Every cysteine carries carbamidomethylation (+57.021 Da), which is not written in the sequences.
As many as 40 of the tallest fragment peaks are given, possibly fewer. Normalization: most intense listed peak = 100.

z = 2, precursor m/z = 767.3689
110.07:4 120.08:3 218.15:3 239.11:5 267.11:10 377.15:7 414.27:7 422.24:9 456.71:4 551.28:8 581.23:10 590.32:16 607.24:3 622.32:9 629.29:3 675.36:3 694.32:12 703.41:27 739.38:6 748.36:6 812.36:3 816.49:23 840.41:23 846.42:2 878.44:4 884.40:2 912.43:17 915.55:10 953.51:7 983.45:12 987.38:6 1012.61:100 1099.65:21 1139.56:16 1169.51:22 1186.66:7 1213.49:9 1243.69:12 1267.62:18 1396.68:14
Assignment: HEQGEIFAAEGFAK [high, 99%]
Modifications: none | Elemental formula: C69H100N18O22 | Theoretical neutral mass: 1532.7260 Da | Cleavages seen: 10 of 13 | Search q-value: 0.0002 | From protein: Acetolactate synthase (PPAR00522_LOCUS22260, A0A7S0YXN6) | Precursor neutral mass: 1532.723 Da | Residues whose order the peaks leave open: G4-E5, F7-A8, A13-K14
Assignments: y2 (218.15), y4 (422.24), y5 (551.28), y6 (622.32), y8 (840.41), y9 (953.51), y11 (1139.56), y12 (1267.62), y13 (1396.68), b2 (267.11), b5 (581.23), b6 (694.32), b8 (912.43), b8++ (456.71), b9 (983.45), b11 (1169.51), y7-H2O (675.36), b3-H2O (377.15), a2 (239.11), immonium H (110.07), immonium F (120.08)
Looks chimeric with: SDSGSSPVIISTINR/2 at m/z 766.90, with y5 (590.32), y6 (703.41), y7 (816.49), y8 (915.55), y9 (1012.61), y10 (1099.65), y12 (1243.69)

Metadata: The origin of the sample is Polytomella sp. SAG 198.80. The sample: strain: SAG 198.80; material: cells; medium: HBP medium with butyrate (1 gC/L); time: exponential growth phase. Proteolysis: trypsin. MS used: Q Exactive HF.